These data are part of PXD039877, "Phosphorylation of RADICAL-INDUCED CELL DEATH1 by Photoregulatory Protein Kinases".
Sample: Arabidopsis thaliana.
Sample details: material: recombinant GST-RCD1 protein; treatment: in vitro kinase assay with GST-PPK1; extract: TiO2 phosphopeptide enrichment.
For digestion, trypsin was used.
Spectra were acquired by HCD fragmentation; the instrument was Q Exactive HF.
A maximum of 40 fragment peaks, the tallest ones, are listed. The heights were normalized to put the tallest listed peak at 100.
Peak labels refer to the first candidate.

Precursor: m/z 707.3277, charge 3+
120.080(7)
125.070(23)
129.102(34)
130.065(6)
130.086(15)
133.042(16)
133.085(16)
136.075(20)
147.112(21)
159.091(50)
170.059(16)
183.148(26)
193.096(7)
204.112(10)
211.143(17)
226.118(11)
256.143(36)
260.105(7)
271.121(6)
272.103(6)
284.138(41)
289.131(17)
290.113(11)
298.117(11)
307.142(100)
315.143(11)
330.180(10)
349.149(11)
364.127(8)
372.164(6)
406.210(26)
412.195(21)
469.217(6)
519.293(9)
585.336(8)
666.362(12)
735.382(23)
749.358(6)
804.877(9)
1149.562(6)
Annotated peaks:
307.142  y2
159.091  immonium W
284.138  int(PW)
256.143  int(PW-CO)
129.102  y1-H2O
406.210  y3
183.148  a2
735.382  y6-H3PO4
147.112  y1
412.195  int(PWQ)
136.075  immonium Y
211.143  b2
289.131  y2-H2O
133.042  immonium C(cam)
130.086  y1-NH3
666.362  y5
315.143  int(WQ)
290.113  y2-NH3
349.149  int(QGY)
519.293  y4
120.080  immonium F
260.105  int(VC[Carbamidomethyl])
1149.562  y10-H3PO4
749.358  y13-H3PO4++
469.217  int(PWQG)
372.164  int(WQG)
Candidate peptides: {"LPWQGYQGDNKS[Phospho]FLVC[Carbamidomethyl]K": "98%"}
Cleavages seen: 6 of 16
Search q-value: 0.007
Residues whose order the peaks leave open: L1-P2, W3-S12